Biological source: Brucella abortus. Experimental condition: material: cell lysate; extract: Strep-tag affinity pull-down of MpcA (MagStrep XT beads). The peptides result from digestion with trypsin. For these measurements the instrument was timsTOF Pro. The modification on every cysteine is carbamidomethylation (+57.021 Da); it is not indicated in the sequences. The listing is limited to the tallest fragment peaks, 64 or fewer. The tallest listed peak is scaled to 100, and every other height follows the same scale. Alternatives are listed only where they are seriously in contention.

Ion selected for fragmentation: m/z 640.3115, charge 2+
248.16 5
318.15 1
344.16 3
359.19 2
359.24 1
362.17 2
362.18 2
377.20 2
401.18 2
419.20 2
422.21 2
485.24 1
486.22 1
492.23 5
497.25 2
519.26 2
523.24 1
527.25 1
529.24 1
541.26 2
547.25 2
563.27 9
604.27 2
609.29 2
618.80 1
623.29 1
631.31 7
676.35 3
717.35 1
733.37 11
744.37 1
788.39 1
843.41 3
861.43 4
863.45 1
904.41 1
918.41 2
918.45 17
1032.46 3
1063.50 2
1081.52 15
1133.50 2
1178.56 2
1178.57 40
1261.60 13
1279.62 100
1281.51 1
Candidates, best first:
#1 TPYGQGLADETK | very strong
Theoretical neutral mass: 1278.6092 Da | Backbone bonds with an ion: 11 of 11 | Order taken from the database: none
Peak labels: 1279.62 parent, 1178.57 y11, 918.45 y9, 1081.52 y10, 733.37 y7, 563.27 y5, 631.31 parent-H2O++, 248.16 y2, 492.23 y4, 861.43 y8, 676.35 y6, 344.16 b3-H2O, 843.41 y8-H2O, 1032.46 b10, 419.20 b4, 377.20 y3, 1063.50 y10-H2O, 1133.50 b11, 547.25 b5, 401.18 b4-H2O, 359.19 y3-H2O, 362.17 b3, 541.26 y10++, 422.21 y8-H2O++, 604.27 b6, 519.26 a5, 788.39 b8, 717.35 b7, 529.24 b5-H2O